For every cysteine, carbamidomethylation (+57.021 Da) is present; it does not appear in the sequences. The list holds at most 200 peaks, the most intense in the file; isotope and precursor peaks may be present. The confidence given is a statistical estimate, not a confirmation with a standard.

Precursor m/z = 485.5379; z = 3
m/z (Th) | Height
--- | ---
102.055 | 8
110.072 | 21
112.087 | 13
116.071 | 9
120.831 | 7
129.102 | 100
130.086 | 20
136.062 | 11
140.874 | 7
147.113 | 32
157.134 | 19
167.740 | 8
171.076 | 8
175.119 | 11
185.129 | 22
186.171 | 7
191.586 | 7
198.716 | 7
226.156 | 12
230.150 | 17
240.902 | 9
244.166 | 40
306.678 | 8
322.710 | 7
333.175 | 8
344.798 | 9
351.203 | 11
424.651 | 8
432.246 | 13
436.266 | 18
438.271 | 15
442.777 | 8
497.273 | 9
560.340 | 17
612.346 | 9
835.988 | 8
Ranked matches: no reliable match
Precursor neutral mass: 1453.592 Da

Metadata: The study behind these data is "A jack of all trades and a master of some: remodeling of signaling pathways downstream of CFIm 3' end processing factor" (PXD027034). The sample material stems from Homo sapiens. Data acquired on Q Exactive HF.